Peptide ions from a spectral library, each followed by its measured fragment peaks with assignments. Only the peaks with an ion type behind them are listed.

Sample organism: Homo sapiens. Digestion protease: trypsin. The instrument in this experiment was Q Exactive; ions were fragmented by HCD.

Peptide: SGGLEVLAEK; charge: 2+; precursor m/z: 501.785
<pre>
72.082 ... 29% "immonium V"
84.046 ... 15% "immonium E-H2O"
84.082 ... 17% "immonium K-NH3"
86.098 ... 100% "immonium L/I"
102.056 ... 15% "immonium E"
117.067 ... 23% "a2"
129.104 ... 31% "y1-H2O"
130.088 ... 9% "y1-NH3"
145.063 ... 30% "b2"
147.115 ... 22% "y1"
202.085 ... 16% "b3"
347.197 ... 11% "y3"
559.352 ... 11% "y5"
688.399 ... 24% "y6"
858.503 ... 7% "y8"
</pre>
Posterior probability: 99%

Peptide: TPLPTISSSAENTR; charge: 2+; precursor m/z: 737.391
<pre>
171.115 ... 30% "a2"
175.121 ... 9% "y1"
181.099 ... 7% "b2-H2O"
183.151 ... 6% "internal PL-CO"
199.110 ... 46% "b2"
211.147 ... 6% "internal PL"
215.141 ... 5% "internal TI"
294.186 ... 13% "b3-H2O"
312.195 ... 33% "b3"
399.228 ... 5% "internal PTIS"
581.797 ... 33% "y11 2+"
590.291 ... 6% "y5"
638.336 ... 8% "y12 2+"
677.337 ... 9% "y6"
728.879 ... 4% "parent-NH3 2+"
764.372 ... 15% "y7"
851.398 ... 43% "y8"
964.475 ... 18% "y9"
1065.538 ... 16% "y10"
1145.558 ... 4% "y11-NH3"
1162.589 ... 100% "y11"
1275.672 ... 13% "y12"
</pre>
Posterior probability: 99%